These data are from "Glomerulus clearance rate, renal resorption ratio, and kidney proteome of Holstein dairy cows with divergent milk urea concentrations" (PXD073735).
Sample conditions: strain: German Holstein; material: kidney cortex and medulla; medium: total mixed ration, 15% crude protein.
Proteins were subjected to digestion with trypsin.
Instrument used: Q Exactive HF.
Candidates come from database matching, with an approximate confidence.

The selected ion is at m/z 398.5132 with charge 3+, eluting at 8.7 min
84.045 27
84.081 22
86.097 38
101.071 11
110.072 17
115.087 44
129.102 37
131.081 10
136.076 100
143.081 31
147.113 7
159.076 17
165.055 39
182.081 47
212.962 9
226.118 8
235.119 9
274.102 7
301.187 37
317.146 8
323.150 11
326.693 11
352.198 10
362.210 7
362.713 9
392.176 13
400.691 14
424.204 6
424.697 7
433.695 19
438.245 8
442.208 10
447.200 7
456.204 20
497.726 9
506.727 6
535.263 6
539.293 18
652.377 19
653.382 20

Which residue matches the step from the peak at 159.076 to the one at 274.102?
The distance between the peaks is 115.026, which fits the residue mass of aspartate (D), 115.027.

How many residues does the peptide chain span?
10 residues.

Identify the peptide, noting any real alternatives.
TGDKPHM[Oxidation]QTY
Chance of being right: 95%

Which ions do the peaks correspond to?
182.081 y1, 159.076 b2, 274.102 b3, 392.176 b7 2+, 456.204 b8 2+, 506.727 b9 2+, 447.200 b8-H2O 2+, 497.726 b9-H2O 2+, 131.081 a2, 84.045 imm Q-NH3, 84.081 imm K-NH3, 101.071 imm Q, 110.072 imm H, 136.076 imm Y

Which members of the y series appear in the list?
y1.